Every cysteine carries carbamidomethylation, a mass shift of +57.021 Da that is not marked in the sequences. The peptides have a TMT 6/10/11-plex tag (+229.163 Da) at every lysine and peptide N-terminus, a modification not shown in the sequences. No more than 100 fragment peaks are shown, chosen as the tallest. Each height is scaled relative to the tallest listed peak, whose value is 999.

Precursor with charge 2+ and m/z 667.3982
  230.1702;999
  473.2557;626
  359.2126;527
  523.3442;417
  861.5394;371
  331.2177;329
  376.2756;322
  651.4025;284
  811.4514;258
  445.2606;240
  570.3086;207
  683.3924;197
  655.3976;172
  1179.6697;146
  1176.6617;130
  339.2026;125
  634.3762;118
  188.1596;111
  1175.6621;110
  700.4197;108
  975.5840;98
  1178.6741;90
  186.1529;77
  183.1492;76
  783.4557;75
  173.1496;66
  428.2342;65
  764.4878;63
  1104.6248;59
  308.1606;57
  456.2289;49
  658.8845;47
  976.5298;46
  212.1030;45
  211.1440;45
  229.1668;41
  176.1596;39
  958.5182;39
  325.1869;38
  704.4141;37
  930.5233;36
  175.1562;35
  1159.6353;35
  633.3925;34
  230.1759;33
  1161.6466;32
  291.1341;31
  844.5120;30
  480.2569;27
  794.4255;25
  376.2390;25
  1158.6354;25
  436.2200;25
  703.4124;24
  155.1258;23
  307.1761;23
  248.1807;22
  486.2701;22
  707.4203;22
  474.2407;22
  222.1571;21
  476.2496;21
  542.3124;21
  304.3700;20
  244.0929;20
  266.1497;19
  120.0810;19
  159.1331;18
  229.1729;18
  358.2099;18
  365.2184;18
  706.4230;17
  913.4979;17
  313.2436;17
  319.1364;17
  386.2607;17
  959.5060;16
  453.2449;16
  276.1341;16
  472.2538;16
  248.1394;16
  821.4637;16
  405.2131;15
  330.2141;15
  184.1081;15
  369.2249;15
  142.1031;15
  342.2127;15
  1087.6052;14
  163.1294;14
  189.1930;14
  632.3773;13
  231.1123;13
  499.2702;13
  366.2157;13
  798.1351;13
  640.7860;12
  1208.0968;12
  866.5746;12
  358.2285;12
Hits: {"ENPLQFK": "99%"}
Mods: only the fixed ones | Matched intensity: 74% | Neutral mass: 1332.782 Da
Matched peaks: 120.0810: immonium F; 183.1492: internal-PL-CO; 184.1081: internal-NP-CO; 211.1440: internal-PL; 212.1030: internal-NP; 230.1702: whole tag; 248.1394: internal-QF-CO; 276.1341: internal-QF; 325.1869: internal-NPL; 331.2177: a1; 339.2026: internal-PLQ; 359.2126: b1; 376.2756: y1; 445.2606: a2; 453.2449: internal-NPLQ; 456.2289: b2-NH3; 473.2557: b2; 486.2701: internal-PLQF; 523.3442: y2; 542.3124: a3; 570.3086: b3; 633.3925: y3-H2O; 634.3762: y3-NH3; 651.4025: y3; 655.3976: a4; 658.8845: precursor-NH3²⁺; 683.3924: b4; 764.4878: y4; 783.4557: a5; 794.4255: b5-NH3; 811.4514: b5; 844.5120: y5-NH3; 861.5394: y5; 930.5233: a6; 958.5182: b6; 975.5840: y6

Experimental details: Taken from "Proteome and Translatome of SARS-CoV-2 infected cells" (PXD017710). The sample is from Homo sapiens. Experimental condition: run type: fraction series; material: cells; fraction: 5. enzyme=trypsin. The mass spectrometer used was Q Exactive HF, with HCD as the fragmentation method.